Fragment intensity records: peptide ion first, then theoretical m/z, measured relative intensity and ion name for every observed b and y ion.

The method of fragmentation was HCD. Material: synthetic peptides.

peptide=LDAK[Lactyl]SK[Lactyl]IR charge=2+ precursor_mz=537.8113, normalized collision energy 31
	m/z=175.119 | ab=27 | label=y1+
	m/z=229.118 | ab=49 | label=b2+
	m/z=288.203 | ab=15 | label=y2+
	m/z=300.155 | ab=8 | label=b3+
	m/z=388.237 | ab=17 | label=y5++
	m/z=394.213 | ab=1 | label=b6++
	m/z=423.756 | ab=14 | label=y6++
	m/z=481.269 | ab=1 | label=y7++
	m/z=488.319 | ab=17 | label=y3+
	m/z=500.271 | ab=7 | label=b4+
	m/z=575.351 | ab=100 | label=y4+
	m/z=775.467 | ab=32 | label=y5+
	m/z=787.420 | ab=1 | label=b6+
	m/z=846.504 | ab=51 | label=y6+
	m/z=961.531 | ab=40 | label=y7+

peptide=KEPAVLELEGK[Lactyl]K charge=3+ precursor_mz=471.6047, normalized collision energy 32
	m/z=147.113 | ab=44 | label=y1+
	m/z=258.145 | ab=40 | label=b2+
	m/z=323.692 | ab=13 | label=y5++
	m/z=355.198 | ab=6 | label=b3+
	m/z=404.250 | ab=75 | label=y3+
	m/z=426.235 | ab=21 | label=b4+
	m/z=505.282 | ab=3 | label=b9++
	m/z=525.303 | ab=100 | label=b5+
	m/z=529.808 | ab=7 | label=y9++
	m/z=533.293 | ab=57 | label=y4+
	m/z=638.387 | ab=35 | label=b6+
	m/z=646.377 | ab=78 | label=y5+
	m/z=767.430 | ab=38 | label=b7+
	m/z=775.420 | ab=41 | label=y6+
	m/z=888.504 | ab=7 | label=y7+

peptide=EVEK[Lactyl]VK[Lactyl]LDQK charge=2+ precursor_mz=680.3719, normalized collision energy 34
	m/z=147.113 | ab=21 | label=y1+
	m/z=229.118 | ab=24 | label=b2+
	m/z=275.171 | ab=33 | label=y2+
	m/z=352.203 | ab=1 | label=y5++
	m/z=358.161 | ab=4 | label=b3+
	m/z=390.198 | ab=37 | label=y3+
	m/z=401.737 | ab=1 | label=y6++
	m/z=429.234 | ab=28 | label=b6++
	m/z=501.795 | ab=6 | label=y7++
	m/z=503.282 | ab=43 | label=y4+
	m/z=558.277 | ab=8 | label=b4+
	m/z=566.316 | ab=2 | label=y8++
	m/z=657.345 | ab=5 | label=b5+
	m/z=703.398 | ab=100 | label=y5+
	m/z=802.467 | ab=74 | label=y6+
	m/z=857.461 | ab=5 | label=b6+
	m/z=1002.583 | ab=34 | label=y7+
	m/z=1131.626 | ab=40 | label=y8+

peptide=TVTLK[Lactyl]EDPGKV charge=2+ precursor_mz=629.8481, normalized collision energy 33
	m/z=201.123 | ab=42 | label=b2+
	m/z=246.181 | ab=9 | label=y2+
	m/z=258.145 | ab=2 | label=y5++
	m/z=302.171 | ab=18 | label=b3+
	m/z=303.203 | ab=7 | label=y3+
	m/z=400.255 | ab=100 | label=y4+
	m/z=415.255 | ab=11 | label=b4+
	m/z=422.724 | ab=3 | label=y7++
	m/z=479.266 | ab=2 | label=y8++
	m/z=515.282 | ab=10 | label=y5+
	m/z=529.790 | ab=3 | label=y9++
	m/z=644.325 | ab=14 | label=y6+
	m/z=844.441 | ab=37 | label=y7+
	m/z=957.525 | ab=19 | label=y8+
	m/z=1058.573 | ab=64 | label=y9+

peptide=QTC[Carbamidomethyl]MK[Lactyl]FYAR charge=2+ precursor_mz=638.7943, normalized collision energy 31
	m/z=175.119 | ab=43 | label=y1+
	m/z=230.114 | ab=46 | label=b2+
	m/z=246.156 | ab=25 | label=y2+
	m/z=378.706 | ab=1 | label=y5++
	m/z=390.144 | ab=1 | label=b3+
	m/z=409.219 | ab=44 | label=y3+
	m/z=444.226 | ab=4 | label=y6++
	m/z=551.738 | ab=1 | label=b8++
	m/z=556.288 | ab=100 | label=y4+
	m/z=756.404 | ab=71 | label=y5+
	m/z=868.369 | ab=3 | label=b6+
	m/z=887.444 | ab=63 | label=y6+
	m/z=1047.475 | ab=2 | label=y7+

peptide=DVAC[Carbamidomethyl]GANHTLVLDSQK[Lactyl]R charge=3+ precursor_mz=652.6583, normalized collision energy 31
	m/z=175.119 | ab=24 | label=y1+
	m/z=215.103 | ab=100 | label=b2+
	m/z=252.150 | ab=1 | label=y3++
	m/z=286.140 | ab=17 | label=b3+
	m/z=295.666 | ab=2 | label=y4++
	m/z=375.235 | ab=6 | label=y2+
	m/z=409.722 | ab=3 | label=y6++
	m/z=446.170 | ab=1 | label=b4+
	m/z=463.693 | ab=1 | label=b9++
	m/z=503.192 | ab=4 | label=b5+
	m/z=503.294 | ab=7 | label=y3+
	m/z=590.326 | ab=36 | label=y4+
	m/z=634.852 | ab=19 | label=y10++
	m/z=705.353 | ab=29 | label=y5+
	m/z=818.437 | ab=52 | label=y6+
	m/z=835.918 | ab=5 | label=y14++
	m/z=891.428 | ab=23 | label=b16++
	m/z=917.505 | ab=42 | label=y7+
	m/z=1030.589 | ab=5 | label=y8+
	m/z=1131.637 | ab=33 | label=y9+
	m/z=1138.531 | ab=1 | label=b11+
	m/z=1251.615 | ab=1 | label=b12+
	m/z=1268.696 | ab=4 | label=y10+

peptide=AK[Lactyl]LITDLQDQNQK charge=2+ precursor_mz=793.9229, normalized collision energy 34
	m/z=147.113 | ab=48 | label=y1+
	m/z=272.160 | ab=100 | label=b2+
	m/z=385.245 | ab=44 | label=b3+
	m/z=389.214 | ab=12 | label=y3+
	m/z=632.300 | ab=13 | label=y5+
	m/z=760.358 | ab=10 | label=y6+
	m/z=988.469 | ab=15 | label=y8+
	m/z=1089.517 | ab=15 | label=y9+

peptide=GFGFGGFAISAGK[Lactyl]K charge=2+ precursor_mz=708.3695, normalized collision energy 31
	m/z=147.113 | ab=25 | label=y1+
	m/z=205.097 | ab=79 | label=b2+
	m/z=262.119 | ab=100 | label=b3+
	m/z=347.229 | ab=28 | label=y2+
	m/z=404.250 | ab=43 | label=y3+
	m/z=409.187 | ab=7 | label=b4+
	m/z=447.258 | ab=1 | label=y8++
	m/z=466.208 | ab=7 | label=b5+
	m/z=475.287 | ab=25 | label=y4+
	m/z=562.320 | ab=86 | label=y5+
	m/z=577.814 | ab=1 | label=y11++
	m/z=670.298 | ab=2 | label=b7+
	m/z=675.404 | ab=49 | label=y6+
	m/z=741.336 | ab=2 | label=b8+
	m/z=746.441 | ab=59 | label=y7+
	m/z=893.509 | ab=22 | label=y8+
	m/z=950.531 | ab=24 | label=y9+
	m/z=1007.552 | ab=100 | label=y10+
	m/z=1012.489 | ab=1 | label=b11+
	m/z=1069.510 | ab=1 | label=b12+
	m/z=1154.620 | ab=10 | label=y11+
	m/z=1211.642 | ab=21 | label=y12+

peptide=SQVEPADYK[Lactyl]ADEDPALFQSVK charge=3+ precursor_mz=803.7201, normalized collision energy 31
	m/z=147.113 | ab=73 | label=y1+
	m/z=216.098 | ab=100 | label=b2+
	m/z=246.181 | ab=11 | label=y2+
	m/z=315.166 | ab=80 | label=b3+
	m/z=333.213 | ab=14 | label=y3+
	m/z=444.209 | ab=42 | label=b4+
	m/z=445.261 | ab=25 | label=y8++
	m/z=461.272 | ab=25 | label=y4+
	m/z=541.262 | ab=10 | label=b5+
	m/z=545.756 | ab=6 | label=b9++
	m/z=608.340 | ab=36 | label=y5+
	m/z=612.299 | ab=10 | label=b6+
	m/z=721.424 | ab=18 | label=y6+
	m/z=727.326 | ab=30 | label=b7+
	m/z=760.386 | ab=25 | label=y13++
	m/z=792.461 | ab=4 | label=y7+
	m/z=889.514 | ab=56 | label=y8+
	m/z=890.389 | ab=22 | label=b8+
	m/z=1004.541 | ab=25 | label=y9+
	m/z=1090.505 | ab=16 | label=b9+
	m/z=1097.531 | ab=2 | label=y19++
	m/z=1248.611 | ab=12 | label=y11+
	m/z=1319.648 | ab=25 | label=y12+

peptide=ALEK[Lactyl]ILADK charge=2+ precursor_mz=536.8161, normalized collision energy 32
	m/z=147.113 | ab=43 | label=y1+
	m/z=185.128 | ab=74 | label=b2+
	m/z=262.140 | ab=29 | label=y2+
	m/z=314.189 | ab=18 | label=b5++
	m/z=333.177 | ab=59 | label=y3+
	m/z=380.234 | ab=5 | label=y6++
	m/z=444.755 | ab=2 | label=y7++
	m/z=446.261 | ab=72 | label=y4+
	m/z=501.298 | ab=13 | label=y8++
	m/z=514.287 | ab=24 | label=b4+
	m/z=559.345 | ab=43 | label=y5+
	m/z=627.371 | ab=11 | label=b5+
	m/z=740.455 | ab=3 | label=b6+
	m/z=759.461 | ab=61 | label=y6+
	m/z=811.492 | ab=1 | label=b7+
	m/z=888.504 | ab=100 | label=y7+
	m/z=1001.588 | ab=7 | label=y8+

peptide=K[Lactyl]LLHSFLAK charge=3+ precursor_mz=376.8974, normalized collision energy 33
	m/z=147.113 | ab=100 | label=y1+
	m/z=218.150 | ab=85 | label=y2+
	m/z=282.679 | ab=21 | label=b4++
	m/z=314.207 | ab=47 | label=b2+
	m/z=326.195 | ab=18 | label=b5++
	m/z=331.234 | ab=37 | label=y3+
	m/z=351.700 | ab=66 | label=y6++
	m/z=408.242 | ab=10 | label=y7++
	m/z=427.292 | ab=45 | label=b3+
	m/z=478.302 | ab=19 | label=y4+
	m/z=564.350 | ab=17 | label=b4+
	m/z=565.334 | ab=57 | label=y5+
	m/z=651.382 | ab=18 | label=b5+
	m/z=702.393 | ab=33 | label=y6+
	m/z=798.451 | ab=15 | label=b6+

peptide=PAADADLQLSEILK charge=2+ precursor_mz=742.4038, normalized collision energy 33
	m/z=147.113 | ab=63 | label=y1+
	m/z=169.097 | ab=100 | label=b2+
	m/z=240.134 | ab=38 | label=b3+
	m/z=260.197 | ab=33 | label=y2+
	m/z=355.161 | ab=51 | label=b4+
	m/z=373.281 | ab=17 | label=y3+
	m/z=426.198 | ab=15 | label=b5+
	m/z=502.324 | ab=12 | label=y4+
	m/z=541.225 | ab=36 | label=b6+
	m/z=589.356 | ab=31 | label=y5+
	m/z=654.309 | ab=11 | label=b7+
	m/z=702.440 | ab=27 | label=y6+
	m/z=782.368 | ab=19 | label=b8+
	m/z=830.498 | ab=24 | label=y7+
	m/z=895.452 | ab=9 | label=b9+
	m/z=943.582 | ab=33 | label=y8+
	m/z=1058.609 | ab=40 | label=y9+
	m/z=1111.527 | ab=13 | label=b11+
	m/z=1129.646 | ab=36 | label=y10+
	m/z=1224.611 | ab=10 | label=b12+
	m/z=1244.673 | ab=42 | label=y11+
	m/z=1315.710 | ab=65 | label=y12+
	m/z=1386.747 | ab=48 | label=y13+